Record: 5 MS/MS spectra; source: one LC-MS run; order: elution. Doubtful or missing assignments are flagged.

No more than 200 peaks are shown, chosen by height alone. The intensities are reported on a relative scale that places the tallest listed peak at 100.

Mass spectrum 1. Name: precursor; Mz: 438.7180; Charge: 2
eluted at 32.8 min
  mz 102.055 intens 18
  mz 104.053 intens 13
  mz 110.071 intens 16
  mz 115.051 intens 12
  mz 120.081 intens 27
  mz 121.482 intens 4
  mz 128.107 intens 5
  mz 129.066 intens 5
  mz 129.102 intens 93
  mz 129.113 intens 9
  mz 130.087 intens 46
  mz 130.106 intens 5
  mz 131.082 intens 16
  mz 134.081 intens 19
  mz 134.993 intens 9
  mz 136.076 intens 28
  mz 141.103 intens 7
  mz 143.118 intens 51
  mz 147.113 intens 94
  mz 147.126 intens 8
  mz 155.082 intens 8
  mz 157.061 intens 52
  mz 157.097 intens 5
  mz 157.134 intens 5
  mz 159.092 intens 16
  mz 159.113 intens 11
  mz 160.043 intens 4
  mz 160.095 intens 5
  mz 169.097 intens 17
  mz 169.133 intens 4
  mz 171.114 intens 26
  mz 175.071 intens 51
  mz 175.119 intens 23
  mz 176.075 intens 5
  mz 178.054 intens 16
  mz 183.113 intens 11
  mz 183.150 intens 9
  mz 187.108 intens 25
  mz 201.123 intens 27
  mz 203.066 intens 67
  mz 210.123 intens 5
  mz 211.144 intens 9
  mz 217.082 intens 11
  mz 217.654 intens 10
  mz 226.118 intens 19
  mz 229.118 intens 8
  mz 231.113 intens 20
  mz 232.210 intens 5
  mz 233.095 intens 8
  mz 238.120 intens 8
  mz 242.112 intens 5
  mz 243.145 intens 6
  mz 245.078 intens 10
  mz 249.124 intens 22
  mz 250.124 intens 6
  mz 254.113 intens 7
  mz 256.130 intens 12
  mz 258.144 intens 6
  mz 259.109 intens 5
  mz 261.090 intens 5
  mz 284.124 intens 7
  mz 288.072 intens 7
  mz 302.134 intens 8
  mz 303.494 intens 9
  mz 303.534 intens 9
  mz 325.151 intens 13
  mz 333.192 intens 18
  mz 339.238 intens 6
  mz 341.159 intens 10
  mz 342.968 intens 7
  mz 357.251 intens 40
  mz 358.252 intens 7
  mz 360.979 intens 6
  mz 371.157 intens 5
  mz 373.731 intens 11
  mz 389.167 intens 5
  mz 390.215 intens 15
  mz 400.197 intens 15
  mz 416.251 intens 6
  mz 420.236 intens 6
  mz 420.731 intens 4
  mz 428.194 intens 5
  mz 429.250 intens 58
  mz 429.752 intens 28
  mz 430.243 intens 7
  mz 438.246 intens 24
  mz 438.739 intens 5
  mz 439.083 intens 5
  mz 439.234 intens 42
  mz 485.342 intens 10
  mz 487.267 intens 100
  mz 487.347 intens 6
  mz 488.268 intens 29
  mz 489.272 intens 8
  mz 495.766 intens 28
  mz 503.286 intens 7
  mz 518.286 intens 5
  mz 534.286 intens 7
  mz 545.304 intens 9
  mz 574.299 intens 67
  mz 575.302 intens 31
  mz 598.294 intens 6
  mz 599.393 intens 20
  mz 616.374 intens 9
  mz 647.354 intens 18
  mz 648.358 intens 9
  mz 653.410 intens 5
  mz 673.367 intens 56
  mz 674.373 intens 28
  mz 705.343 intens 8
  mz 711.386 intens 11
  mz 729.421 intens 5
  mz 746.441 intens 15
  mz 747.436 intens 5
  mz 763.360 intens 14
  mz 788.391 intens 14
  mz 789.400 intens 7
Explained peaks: 147.113 = y1, 333.192 = y2, 390.215 = y3, 487.267 = y4, 574.299 = y5, 673.367 = y6, 788.391 = y7, 203.066 = b2, 302.134 = b3, 389.167 = b4, 129.102 = y1-H2O, 130.087 = y1-NH3, 284.124 = b3-H2O, 371.157 = b4-H2O, 175.071 = a2, 242.112 = internal-SPG, 341.159 = internal-PGW, 428.194 = internal-SPGW, 159.092 = immonium W, 130.106 = y1-H2O 13C, 160.095 = immonium W 13C, 176.075 = a2 13C, 488.268 = y4 13C, 489.272 = y4 13C2, 575.302 = y5 13C, 674.373 = y6 13C, 789.400 = y7 13C
Top hit: SDVSPGWK with an M+1 precursor
Match confidence: high, 99%
Calculated mass: 874.4185 Da; Bonds covered: 7 of 7; Observed mass: 875.421 Da (M+1 peak)

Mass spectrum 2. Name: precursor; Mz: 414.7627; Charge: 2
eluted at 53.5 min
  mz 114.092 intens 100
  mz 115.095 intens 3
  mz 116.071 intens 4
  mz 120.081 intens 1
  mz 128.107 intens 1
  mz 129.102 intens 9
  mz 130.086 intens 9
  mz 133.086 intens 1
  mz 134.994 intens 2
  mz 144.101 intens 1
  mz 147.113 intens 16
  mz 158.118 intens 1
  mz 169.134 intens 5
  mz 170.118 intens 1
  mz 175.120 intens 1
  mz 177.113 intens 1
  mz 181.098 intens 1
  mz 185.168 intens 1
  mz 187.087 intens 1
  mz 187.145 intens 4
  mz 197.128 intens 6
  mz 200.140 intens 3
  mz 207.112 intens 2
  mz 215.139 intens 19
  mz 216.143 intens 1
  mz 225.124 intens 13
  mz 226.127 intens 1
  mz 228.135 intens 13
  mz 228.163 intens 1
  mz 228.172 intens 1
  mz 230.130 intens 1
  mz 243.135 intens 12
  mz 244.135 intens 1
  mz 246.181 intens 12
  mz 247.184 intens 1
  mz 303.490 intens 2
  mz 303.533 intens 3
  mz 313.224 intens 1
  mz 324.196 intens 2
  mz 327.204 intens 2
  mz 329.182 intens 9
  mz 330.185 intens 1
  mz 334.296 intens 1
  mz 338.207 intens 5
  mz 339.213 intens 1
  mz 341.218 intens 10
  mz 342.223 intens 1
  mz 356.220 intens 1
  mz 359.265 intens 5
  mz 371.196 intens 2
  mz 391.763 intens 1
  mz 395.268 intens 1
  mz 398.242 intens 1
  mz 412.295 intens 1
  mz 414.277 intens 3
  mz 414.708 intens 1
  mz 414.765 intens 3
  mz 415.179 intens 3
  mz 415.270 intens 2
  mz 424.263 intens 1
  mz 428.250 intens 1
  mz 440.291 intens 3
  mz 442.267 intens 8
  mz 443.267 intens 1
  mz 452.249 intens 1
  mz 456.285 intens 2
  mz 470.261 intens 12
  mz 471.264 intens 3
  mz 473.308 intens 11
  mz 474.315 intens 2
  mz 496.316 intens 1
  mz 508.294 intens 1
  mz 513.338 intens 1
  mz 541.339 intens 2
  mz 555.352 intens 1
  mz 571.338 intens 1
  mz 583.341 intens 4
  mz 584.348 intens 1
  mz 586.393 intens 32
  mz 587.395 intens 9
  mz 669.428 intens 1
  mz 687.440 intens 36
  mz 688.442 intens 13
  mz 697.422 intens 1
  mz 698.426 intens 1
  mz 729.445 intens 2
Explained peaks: 147.113 = y1, 246.181 = y2, 359.265 = y3, 473.308 = y4, 586.393 = y5, 687.440 = y6, 243.135 = b2, 356.220 = b3, 470.261 = b4, 583.341 = b5, 129.102 = y1-H2O, 130.086 = y1-NH3, 228.172 = y2-H2O, 456.285 = y4-NH3, 669.428 = y6-H2O, 225.124 = b2-H2O, 338.207 = b3-H2O, 452.249 = b4-H2O, 114.092 = a1, 215.139 = a2, 442.267 = a4, 555.352 = a5, 414.765 = precursor++, 200.140 = internal-LN-CO, 228.135 = internal-LN, 327.204 = internal-NIV, 329.182 = internal-TLN, 341.218 = internal-LNI, 115.095 = a1 13C, 216.143 = a2 13C, 226.127 = b2-H2O 13C, 244.135 = b2 13C, 247.184 = y2 13C, 330.185 = internal-TLN 13C, 339.213 = b3-H2O 13C, 342.223 = internal-LNI 13C, 415.270 = precursor++ 13C, 443.267 = a4 13C, 471.264 = b4 13C, 474.315 = y4 13C, 584.348 = b5 13C, 587.395 = y5 13C, 688.442 = y6 13C
Top hit: (+42.01)-VTLNIVK
Match confidence: medium, 80%
Other possibilities: (+42.01)-VTINLVK [very low, 10%]
The sequence fits with Ile and with Leu.
Observed mass: 827.511 Da

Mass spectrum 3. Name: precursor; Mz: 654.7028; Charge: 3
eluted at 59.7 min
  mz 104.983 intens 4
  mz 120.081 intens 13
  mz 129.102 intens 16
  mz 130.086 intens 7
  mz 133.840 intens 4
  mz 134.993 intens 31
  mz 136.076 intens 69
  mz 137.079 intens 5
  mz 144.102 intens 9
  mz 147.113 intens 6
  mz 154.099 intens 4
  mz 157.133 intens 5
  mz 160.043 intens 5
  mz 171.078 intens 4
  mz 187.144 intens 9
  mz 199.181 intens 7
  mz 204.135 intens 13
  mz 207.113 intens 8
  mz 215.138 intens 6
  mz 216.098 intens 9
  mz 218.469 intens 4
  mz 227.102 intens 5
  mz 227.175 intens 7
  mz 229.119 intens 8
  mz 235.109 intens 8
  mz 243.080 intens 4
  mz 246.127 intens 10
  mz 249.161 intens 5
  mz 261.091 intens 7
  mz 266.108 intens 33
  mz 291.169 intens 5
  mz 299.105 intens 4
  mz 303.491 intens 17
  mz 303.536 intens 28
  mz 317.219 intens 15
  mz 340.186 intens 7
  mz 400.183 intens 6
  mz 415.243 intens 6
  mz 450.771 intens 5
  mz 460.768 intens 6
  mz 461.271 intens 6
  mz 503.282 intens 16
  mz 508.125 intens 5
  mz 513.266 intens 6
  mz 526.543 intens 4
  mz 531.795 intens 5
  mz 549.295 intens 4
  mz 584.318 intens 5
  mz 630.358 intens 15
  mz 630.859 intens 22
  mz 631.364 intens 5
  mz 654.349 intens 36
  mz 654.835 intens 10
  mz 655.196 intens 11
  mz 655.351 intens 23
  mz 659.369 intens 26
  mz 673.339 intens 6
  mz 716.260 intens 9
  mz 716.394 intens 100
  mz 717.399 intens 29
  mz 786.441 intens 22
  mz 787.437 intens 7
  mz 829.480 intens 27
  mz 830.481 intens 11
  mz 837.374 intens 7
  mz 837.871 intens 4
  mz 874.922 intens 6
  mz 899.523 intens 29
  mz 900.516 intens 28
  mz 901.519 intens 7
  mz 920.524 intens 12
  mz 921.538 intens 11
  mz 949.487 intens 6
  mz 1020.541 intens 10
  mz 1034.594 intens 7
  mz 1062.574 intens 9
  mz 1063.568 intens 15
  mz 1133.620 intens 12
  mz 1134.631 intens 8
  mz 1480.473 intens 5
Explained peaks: none
Top hit: not identified
Observed mass: 1961.087 Da

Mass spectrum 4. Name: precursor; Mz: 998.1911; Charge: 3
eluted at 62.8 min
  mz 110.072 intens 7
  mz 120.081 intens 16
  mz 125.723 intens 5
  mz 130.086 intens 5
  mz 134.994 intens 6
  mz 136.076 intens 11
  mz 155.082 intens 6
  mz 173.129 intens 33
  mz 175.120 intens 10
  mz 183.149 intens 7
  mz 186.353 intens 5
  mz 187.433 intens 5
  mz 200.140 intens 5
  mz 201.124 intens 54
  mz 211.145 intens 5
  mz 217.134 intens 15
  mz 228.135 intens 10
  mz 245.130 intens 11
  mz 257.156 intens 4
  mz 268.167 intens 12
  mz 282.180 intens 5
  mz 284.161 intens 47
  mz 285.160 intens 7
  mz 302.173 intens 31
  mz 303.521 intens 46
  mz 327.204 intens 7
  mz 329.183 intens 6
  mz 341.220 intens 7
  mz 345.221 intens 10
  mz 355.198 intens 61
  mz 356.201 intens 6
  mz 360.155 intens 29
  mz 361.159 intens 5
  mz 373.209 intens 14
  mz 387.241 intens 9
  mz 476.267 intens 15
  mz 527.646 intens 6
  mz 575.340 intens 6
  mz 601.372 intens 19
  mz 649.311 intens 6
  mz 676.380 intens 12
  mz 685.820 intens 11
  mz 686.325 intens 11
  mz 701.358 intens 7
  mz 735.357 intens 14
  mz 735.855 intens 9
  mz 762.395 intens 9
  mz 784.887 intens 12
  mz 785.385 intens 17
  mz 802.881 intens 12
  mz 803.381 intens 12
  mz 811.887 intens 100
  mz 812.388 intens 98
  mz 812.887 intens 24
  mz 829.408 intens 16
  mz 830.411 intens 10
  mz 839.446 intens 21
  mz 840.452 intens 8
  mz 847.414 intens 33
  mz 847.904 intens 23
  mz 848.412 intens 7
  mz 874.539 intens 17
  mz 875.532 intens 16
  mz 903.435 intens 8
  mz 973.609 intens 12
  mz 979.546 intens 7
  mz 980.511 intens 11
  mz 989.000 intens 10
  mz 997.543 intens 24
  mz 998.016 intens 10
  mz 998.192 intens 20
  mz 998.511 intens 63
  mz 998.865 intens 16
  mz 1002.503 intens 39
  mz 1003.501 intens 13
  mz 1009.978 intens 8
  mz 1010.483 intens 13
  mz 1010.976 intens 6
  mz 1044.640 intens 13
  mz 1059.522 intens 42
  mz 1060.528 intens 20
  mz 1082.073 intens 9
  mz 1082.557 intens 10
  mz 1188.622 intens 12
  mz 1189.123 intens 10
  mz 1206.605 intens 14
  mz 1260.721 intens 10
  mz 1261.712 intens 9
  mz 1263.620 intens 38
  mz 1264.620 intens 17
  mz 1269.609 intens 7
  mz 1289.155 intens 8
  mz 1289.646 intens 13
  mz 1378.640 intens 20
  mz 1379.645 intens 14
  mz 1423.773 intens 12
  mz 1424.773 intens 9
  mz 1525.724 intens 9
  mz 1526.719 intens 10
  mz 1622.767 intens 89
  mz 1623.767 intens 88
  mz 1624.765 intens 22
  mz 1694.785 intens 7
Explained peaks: 874.539 = y8, 973.609 = y9, 1044.640 = y10, 1260.721 = y12, 1423.773 = y13, 1082.073 = y20++, 1289.155 = y24++, 245.130 = b2, 829.408 = b8, 685.820 = b13++, 735.357 = b14++, 784.887 = b15++, 1009.978 = b19++, 1059.522 = b20++, 130.086 = y1-NH3, 217.134 = a2, 110.072 = immonium H, 120.081 = immonium F, 136.076 = immonium Y, 686.325 = b13++ 13C, 735.855 = b14++ 13C, 785.385 = b15++ 13C, 830.411 = b8 13C, 1010.483 = b19++ 13C, 1010.976 = b19++ 13C2, 1289.646 = y24++ 13C, 1424.773 = y13 13C
Top hit: FPGLTTPDPSYHGVVYSEAVGPIAYIIK with an M+1 precursor
Match confidence: fairly high, 90%
Calculated mass: 2990.5430 Da; Bonds covered: 10 of 27; Observed mass: 2991.551 Da (M+1 peak)

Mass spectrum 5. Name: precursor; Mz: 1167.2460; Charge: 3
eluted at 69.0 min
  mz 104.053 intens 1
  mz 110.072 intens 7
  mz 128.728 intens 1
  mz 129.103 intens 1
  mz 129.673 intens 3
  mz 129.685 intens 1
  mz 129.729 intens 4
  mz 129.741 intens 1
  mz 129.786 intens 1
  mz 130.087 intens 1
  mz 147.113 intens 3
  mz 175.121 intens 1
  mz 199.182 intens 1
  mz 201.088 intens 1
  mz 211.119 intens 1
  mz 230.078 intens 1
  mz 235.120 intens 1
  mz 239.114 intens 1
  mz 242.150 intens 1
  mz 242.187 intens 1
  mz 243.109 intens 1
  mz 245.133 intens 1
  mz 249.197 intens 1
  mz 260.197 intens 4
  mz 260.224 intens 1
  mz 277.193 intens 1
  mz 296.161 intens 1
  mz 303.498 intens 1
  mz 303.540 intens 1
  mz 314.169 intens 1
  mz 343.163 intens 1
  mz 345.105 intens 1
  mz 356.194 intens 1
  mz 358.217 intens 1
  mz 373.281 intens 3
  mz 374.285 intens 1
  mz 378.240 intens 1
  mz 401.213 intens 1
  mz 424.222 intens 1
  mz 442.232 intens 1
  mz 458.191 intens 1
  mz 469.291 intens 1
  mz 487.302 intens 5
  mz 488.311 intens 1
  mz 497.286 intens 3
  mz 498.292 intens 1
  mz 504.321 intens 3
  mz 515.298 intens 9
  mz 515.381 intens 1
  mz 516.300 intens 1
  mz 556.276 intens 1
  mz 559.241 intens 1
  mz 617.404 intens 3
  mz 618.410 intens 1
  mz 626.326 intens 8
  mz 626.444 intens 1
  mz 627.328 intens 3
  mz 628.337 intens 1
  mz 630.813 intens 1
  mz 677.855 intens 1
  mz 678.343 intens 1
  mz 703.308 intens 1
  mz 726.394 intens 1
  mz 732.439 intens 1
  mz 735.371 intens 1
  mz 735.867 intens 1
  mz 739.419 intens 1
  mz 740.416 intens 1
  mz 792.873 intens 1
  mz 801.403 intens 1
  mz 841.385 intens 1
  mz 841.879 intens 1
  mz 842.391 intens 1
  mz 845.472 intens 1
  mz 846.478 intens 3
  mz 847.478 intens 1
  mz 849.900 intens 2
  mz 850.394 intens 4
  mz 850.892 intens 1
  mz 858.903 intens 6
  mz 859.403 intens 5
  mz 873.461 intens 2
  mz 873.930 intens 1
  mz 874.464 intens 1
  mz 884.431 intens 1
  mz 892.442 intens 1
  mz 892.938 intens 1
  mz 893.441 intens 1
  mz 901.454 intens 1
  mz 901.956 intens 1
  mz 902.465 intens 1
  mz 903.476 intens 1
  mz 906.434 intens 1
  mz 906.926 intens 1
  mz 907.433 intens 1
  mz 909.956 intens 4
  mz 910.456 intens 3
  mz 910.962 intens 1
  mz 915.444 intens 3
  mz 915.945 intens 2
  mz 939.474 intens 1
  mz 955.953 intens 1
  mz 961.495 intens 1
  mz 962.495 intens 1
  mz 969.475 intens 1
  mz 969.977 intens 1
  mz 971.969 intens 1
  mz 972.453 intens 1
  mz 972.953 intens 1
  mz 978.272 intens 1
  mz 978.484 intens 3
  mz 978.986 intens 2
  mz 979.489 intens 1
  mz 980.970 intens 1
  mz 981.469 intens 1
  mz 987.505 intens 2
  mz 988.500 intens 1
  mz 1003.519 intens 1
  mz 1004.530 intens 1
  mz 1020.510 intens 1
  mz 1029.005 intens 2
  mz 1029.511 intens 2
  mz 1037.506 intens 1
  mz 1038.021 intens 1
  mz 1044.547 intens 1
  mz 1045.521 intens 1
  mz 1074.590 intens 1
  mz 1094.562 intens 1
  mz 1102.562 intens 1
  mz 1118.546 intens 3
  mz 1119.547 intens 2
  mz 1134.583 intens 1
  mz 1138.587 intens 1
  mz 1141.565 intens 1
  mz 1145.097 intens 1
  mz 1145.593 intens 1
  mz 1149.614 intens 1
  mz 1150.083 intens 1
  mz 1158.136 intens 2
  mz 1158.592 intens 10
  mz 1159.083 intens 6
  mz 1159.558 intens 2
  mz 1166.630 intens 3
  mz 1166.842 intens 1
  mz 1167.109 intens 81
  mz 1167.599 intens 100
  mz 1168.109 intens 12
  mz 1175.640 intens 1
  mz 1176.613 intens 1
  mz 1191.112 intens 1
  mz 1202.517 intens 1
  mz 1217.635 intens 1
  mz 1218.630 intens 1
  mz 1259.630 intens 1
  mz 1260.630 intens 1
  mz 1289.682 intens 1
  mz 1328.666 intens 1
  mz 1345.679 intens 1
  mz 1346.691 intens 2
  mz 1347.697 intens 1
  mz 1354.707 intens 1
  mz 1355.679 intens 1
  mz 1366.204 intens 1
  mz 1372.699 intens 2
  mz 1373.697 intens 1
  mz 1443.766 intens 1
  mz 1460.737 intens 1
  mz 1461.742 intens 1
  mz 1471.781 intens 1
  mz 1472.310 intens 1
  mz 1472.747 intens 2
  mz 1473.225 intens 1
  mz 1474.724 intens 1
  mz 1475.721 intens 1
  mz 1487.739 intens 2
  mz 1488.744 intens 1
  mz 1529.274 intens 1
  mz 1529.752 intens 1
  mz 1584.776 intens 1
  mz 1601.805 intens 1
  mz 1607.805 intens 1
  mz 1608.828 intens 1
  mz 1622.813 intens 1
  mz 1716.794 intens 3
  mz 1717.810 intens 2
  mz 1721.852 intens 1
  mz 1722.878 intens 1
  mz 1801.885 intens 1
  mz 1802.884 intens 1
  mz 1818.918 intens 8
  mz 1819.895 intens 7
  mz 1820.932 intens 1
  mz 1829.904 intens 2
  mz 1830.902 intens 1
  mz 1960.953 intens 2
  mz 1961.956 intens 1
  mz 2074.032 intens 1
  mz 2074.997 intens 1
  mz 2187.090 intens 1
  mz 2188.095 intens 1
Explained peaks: 175.121 = y1, 401.213 = y3, 626.326 = y5, 739.419 = y6, 1003.519 = y8, 1118.546 = y9, 1217.635 = y10, 1345.679 = y11, 1474.724 = y12, 1102.562 = y18++, 201.088 = b2, 314.169 = b3, 442.232 = b4, 556.276 = b5, 1328.666 = y11-NH3, 296.161 = b3-H2O, 424.222 = b4-H2O, 873.930 = b16-NH3++, 627.328 = y5 13C, 628.337 = y5 13C2, 740.416 = y6 13C, 1004.530 = y8 13C, 1119.547 = y9 13C, 1218.630 = y10 13C, 1346.691 = y11 13C, 1347.697 = y11 13C2, 1475.721 = y12 13C
Top hit: EALQNPDGPWADKIVELFEQVDTYIPQPER with an M+2 precursor
Match confidence: medium, 70%
Other possibilities: EALQN(+0.98)PDGPWADKIVELFEQVDTYIPQPER with an M+1 precursor [very low, 20%]
Deamidation and a 13C precursor both add about 1 Da.
Observed mass: 3498.716 Da (M+2 peak)

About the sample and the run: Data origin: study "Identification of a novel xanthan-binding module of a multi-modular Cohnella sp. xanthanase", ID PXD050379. Source organism: Cohnella sp. Sample details: strain: 56 VKM B-36720; genome: JAZDQE000000000; material: culture supernatant (secretome); extract: in-gel tryptic digest. Proteins were proteolysed with trypsin. MS/MS on Q Exactive HF, fragmentation by HCD.